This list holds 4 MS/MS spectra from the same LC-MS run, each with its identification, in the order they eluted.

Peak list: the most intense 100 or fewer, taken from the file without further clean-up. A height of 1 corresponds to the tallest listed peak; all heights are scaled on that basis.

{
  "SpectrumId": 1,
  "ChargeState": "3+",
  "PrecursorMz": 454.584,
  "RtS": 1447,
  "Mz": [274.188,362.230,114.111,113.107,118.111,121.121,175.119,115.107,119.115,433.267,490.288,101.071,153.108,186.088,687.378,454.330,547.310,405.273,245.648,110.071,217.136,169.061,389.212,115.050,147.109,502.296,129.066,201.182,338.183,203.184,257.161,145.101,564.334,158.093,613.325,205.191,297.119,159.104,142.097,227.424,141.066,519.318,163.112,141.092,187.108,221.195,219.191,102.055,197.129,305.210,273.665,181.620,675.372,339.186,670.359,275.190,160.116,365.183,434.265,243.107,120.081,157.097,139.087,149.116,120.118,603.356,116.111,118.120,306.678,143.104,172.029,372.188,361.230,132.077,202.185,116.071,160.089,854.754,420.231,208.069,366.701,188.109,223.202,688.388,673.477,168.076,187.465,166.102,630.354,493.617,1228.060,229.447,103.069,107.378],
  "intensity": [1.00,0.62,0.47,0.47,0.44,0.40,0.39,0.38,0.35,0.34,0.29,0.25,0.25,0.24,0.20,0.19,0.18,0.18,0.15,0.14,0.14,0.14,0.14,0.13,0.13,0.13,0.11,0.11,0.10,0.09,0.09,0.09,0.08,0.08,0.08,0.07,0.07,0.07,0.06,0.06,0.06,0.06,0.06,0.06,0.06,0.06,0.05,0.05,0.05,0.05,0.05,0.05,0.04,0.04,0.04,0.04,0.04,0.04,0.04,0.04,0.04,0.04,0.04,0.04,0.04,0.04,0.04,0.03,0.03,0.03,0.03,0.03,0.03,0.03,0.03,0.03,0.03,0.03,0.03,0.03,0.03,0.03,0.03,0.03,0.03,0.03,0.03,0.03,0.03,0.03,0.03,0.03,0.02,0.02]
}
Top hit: [iTRAQ8plex]-GAGGQGQLDVR
Match confidence: confident
PTMs: an iTRAQ 8-plex tag on the N-terminus | Matched intensity: 68% | Bonds covered: 10 of 10 | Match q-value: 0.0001 | Stretches of unproven order: none
Peak annotations: 101.071: Imm-Q | 113.107: reporter ion | 114.111: reporter ion | 115.050: GG internal | 115.107: reporter ion | 116.111: reporter ion | 118.111: reporter ion | 118.120: reporter ion | 119.115: reporter ion | 120.118: reporter ion | 121.121: reporter ion | 129.066: AG internal | 158.093: y_1-NH3 | 175.119: y_1 | 186.088: GQ internal | 243.107: GGQ internal | 257.161: y_2-NH3 | 274.188: y_2 | 275.190: y_2 iso1 | 305.210: whole tag | 306.678: y_5-H2O^2 | 362.230: b_1 | 372.188: y_3-NH3 | 389.212: y_3 | 405.273: a_2 | 433.267: b_2 | 490.288: b_3 | 502.296: y_4 | 519.318: a_4 | 547.310: b_4 | 613.325: y_5-NH3 | 630.354: y_5 | 670.359: y_6-NH3 | 675.372: b_5 | 687.378: y_6

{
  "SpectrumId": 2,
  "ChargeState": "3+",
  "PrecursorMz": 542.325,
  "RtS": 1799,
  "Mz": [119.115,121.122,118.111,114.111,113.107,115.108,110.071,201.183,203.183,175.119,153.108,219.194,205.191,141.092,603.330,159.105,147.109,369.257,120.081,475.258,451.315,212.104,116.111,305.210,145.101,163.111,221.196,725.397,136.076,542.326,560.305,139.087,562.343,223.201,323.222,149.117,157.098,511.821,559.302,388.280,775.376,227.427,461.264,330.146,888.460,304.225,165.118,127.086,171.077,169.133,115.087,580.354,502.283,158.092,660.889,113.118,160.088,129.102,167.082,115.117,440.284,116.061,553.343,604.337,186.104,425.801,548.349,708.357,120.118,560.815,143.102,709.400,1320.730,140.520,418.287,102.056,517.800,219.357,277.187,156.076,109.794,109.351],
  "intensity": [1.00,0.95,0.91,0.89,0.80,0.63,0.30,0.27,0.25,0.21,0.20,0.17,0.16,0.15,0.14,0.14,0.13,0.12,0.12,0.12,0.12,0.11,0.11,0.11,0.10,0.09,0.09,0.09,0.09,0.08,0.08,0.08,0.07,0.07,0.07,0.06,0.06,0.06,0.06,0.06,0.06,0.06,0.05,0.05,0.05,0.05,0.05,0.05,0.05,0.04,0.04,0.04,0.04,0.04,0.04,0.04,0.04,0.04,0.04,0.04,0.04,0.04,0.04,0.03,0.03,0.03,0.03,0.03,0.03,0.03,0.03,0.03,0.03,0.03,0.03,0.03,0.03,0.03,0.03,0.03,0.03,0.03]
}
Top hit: [iTRAQ8plex]-K[iTRAQ8plex]IGDTPMVR
Match confidence: confident
PTMs: an iTRAQ 8-plex tag on the N-terminus and an iTRAQ 8-plex tag on K1 | Matched intensity: 59% | Bonds covered: 5 of 8 | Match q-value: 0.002 | Stretches of unproven order: G3-D4, P6-V8
Peak annotations: 113.107: reporter ion | 113.118: reporter ion | 114.111: reporter ion | 115.108: reporter ion | 115.117: reporter ion | 116.111: reporter ion | 118.111: reporter ion | 119.115: reporter ion | 120.118: reporter ion | 121.122: reporter ion | 158.092: y_1-NH3 | 175.119: y_1 | 305.210: whole tag | 369.257: b_1^2 | 425.801: b_2^2 | 502.283: y_4 | 511.821: b_4^2 | 542.326: parent^3 | 553.343: b_5-H2O^2 | 562.343: b_5^2 | 603.330: y_5 | 604.337: y_5 iso1 | 775.376: y_7 | 888.460: y_8

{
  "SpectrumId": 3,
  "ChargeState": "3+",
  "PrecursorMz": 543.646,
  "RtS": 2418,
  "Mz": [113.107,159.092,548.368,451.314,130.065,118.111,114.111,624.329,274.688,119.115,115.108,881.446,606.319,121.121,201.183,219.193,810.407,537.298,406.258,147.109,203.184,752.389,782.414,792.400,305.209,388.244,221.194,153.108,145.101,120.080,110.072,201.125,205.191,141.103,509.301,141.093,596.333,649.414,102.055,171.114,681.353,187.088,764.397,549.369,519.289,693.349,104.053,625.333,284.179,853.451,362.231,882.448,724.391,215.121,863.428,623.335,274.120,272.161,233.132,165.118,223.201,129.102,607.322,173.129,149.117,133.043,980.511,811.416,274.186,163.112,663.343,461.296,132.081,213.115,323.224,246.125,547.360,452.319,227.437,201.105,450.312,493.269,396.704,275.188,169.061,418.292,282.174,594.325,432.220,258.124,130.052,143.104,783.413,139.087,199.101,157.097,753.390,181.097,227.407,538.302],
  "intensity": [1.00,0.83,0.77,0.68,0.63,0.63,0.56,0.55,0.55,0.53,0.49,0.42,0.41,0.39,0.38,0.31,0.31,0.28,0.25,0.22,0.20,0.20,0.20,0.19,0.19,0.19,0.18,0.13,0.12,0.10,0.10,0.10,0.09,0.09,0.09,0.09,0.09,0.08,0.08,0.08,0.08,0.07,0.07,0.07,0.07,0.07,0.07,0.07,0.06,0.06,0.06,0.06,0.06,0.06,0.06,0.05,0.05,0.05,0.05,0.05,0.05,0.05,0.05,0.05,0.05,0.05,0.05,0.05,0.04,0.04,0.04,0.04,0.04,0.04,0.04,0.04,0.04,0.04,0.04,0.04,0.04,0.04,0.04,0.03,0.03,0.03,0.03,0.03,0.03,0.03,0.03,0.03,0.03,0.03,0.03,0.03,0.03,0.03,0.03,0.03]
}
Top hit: [iTRAQ8plex]-TMSWAVTPK[iTRAQ8plex]
Match confidence: confident
PTMs: an iTRAQ 8-plex tag on the N-terminus and an iTRAQ 8-plex tag on K9 | Matched intensity: 67% | Bonds covered: 8 of 8 | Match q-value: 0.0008 | Stretches of unproven order: none
Peak annotations: 104.053: Imm-M | 113.107: reporter ion | 114.111: reporter ion | 115.108: reporter ion | 118.111: reporter ion | 119.115: reporter ion | 121.121: reporter ion | 159.092: Imm-W | 246.125: SW-CO internal | 258.124: WA internal | 272.161: AVT internal | 274.120: SW internal | 274.688: y_2^2 | 275.188: y_2^2 iso1 | 305.209: whole tag | 406.258: b_1 | 451.314: y_1 | 452.319: y_1 iso1 | 509.301: a_2 | 519.289: b_2-H2O | 537.298: b_2 | 538.302: b_2 iso1 | 548.368: y_2 | 549.369: y_2 iso1 | 596.333: a_3 | 606.319: b_3-H2O | 607.322: b_3-H2O iso1 | 624.329: b_3 | 625.333: b_3 iso1 | 649.414: y_3 | 782.414: a_4 | 783.413: a_4 iso1 | 792.400: b_4-H2O | 810.407: b_4 | 811.416: b_4 iso1 | 853.451: a_5 | 863.428: b_5-H2O | 881.446: b_5 | 882.448: b_5 iso1 | 980.511: b_6

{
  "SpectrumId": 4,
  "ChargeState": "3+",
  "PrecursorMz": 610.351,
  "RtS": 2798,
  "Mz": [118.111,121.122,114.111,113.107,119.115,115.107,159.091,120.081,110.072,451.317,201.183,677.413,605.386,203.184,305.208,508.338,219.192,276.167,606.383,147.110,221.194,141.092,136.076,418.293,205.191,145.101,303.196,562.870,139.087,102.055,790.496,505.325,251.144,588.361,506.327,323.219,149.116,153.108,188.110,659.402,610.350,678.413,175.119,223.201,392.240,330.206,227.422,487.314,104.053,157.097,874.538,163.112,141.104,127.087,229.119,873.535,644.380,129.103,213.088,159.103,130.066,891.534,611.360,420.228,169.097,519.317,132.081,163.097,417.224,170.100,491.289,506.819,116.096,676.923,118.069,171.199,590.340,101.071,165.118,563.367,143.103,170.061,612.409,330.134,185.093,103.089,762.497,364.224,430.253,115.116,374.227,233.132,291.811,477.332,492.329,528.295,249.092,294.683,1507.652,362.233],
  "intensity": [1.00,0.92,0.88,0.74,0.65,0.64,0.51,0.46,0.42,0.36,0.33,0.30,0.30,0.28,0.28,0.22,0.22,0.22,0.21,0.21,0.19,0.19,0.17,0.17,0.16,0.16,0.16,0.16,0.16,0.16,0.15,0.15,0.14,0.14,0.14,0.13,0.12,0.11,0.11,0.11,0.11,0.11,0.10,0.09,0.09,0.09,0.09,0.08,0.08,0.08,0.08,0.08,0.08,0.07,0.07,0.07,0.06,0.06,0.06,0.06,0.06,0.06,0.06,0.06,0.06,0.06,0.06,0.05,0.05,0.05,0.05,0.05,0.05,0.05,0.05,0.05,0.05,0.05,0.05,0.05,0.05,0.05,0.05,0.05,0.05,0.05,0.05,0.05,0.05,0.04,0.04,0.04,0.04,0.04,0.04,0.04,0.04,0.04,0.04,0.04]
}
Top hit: [iTRAQ8plex]-SLTAITM[Oxidation]WPGK[iTRAQ8plex]
Match confidence: confident
PTMs: an iTRAQ 8-plex tag on the N-terminus, oxidation on M7 and an iTRAQ 8-plex tag on K11 | Matched intensity: 53% | Bonds covered: 8 of 10 | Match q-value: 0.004 | Stretches of unproven order: T3-A4, M7-W8
Peak annotations: 104.053: Imm-M | 113.107: reporter ion | 114.111: reporter ion | 115.107: reporter ion | 115.116: reporter ion | 118.111: reporter ion | 119.115: reporter ion | 121.122: reporter ion | 159.091: Imm-W | 294.683: y_3-NH3^2 | 303.196: y_3^2 | 305.208: whole tag | 392.240: b_1 | 451.317: y_1 | 477.332: a_2 | 487.314: b_2-H2O | 505.325: b_2 | 508.338: y_2 | 588.361: b_3-H2O | 605.386: y_3 | 610.350: parent^3 | 659.402: b_4-H2O | 677.413: b_4 | 678.413: b_4 iso1 | 762.497: a_5 | 790.496: b_5 | 873.535: b_6-H2O | 891.534: b_6

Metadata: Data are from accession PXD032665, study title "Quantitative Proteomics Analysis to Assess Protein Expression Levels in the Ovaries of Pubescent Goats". Taxonomy: Capra hircus. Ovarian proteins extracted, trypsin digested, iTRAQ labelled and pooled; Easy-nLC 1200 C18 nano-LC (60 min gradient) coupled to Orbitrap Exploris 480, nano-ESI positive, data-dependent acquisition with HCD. Digestion: trypsin.